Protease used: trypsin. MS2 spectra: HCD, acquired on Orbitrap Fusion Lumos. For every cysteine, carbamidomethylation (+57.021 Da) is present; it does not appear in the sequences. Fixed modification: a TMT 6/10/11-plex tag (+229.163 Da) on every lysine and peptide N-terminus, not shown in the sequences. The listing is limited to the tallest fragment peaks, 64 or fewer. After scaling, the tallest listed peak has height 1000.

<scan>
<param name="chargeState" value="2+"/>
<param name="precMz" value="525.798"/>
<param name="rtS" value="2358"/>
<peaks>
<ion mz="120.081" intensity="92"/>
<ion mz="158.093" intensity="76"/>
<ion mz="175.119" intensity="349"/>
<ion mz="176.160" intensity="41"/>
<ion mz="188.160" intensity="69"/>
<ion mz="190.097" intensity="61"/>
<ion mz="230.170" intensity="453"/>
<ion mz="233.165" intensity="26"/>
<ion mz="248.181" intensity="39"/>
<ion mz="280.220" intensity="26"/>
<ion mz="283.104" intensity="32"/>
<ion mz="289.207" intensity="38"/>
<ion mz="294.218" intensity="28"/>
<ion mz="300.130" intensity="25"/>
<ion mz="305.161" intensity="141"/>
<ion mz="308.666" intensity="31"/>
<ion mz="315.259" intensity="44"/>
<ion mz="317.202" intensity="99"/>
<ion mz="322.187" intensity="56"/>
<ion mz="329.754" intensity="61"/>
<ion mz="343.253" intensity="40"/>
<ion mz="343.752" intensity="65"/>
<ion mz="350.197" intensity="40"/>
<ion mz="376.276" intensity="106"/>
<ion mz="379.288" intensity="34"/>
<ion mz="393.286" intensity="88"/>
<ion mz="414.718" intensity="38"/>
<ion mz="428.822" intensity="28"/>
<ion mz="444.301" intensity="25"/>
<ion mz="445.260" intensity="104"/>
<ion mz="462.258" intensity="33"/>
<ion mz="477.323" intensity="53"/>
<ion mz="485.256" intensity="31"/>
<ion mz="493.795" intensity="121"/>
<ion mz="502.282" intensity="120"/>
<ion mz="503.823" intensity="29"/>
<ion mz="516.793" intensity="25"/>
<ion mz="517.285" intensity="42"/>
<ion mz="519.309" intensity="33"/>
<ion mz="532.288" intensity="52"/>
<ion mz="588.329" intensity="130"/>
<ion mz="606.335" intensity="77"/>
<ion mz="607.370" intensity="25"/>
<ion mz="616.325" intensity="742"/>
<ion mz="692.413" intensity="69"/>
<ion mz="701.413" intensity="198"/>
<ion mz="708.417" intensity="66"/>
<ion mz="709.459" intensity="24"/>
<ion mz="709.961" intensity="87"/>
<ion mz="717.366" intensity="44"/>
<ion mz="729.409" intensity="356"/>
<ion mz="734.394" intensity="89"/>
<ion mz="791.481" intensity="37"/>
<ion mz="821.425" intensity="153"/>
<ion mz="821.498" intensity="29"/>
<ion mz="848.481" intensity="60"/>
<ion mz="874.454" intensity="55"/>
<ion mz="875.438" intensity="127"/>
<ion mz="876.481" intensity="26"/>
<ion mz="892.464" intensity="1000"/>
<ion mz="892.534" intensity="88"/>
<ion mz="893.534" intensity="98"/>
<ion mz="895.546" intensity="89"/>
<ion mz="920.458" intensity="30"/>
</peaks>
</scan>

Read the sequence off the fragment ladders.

The precursor has m/z 525.798 and charge 2+, which gives a neutral mass of 1049.581 Da.

From a start of water plus a proton (19.018), the y ions read from the C-terminal end:
y1 175.119: +156.101 = R
y2 322.187: +147.068 = F
y 606.335: +284.148 = maybe Q + R; order not shown
y 734.394: +128.059 = Q
Intact peptide (MH+) less the final y ion: 316.19 = S with the terminal +229.16

With a proton (1.007) as the starting point, the b ladder from the N-terminus reads:
b1 317.202: +316.195 = S with the terminal +229.16
b2 445.260: +128.058 = Q
b3 502.282: +57.022 = G
b4 616.325: +114.043 = N
b5 729.409: +113.084 = L/I
b6 876.481: +147.072 = F
Step from the last b ion to MH+ less water: 156.10 = R

Record: peptide SQGNLFR, matched; mass 1049.582 Da, calculated. Note that the steps do not separate L from I.

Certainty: 99%
Peak annotations: 120.081: F immonium, 158.093: y1-17, 175.119: y1, 230.170: tag ion, 289.207: a1, 300.130: internal-QGN, 305.161: y2-17, 317.202: b1, 322.187: y2, 445.260: b2, 485.256: b3-17, 502.282: b3, 516.793: precursor-18(2+), 517.285: precursor-17(2+), 532.288: y4-17, 588.329: a4, 606.335: y5, 616.325: b4, 701.413: a5, 717.366: y6-17, 729.409: b5, 734.394: y6, 848.481: a6, 876.481: b6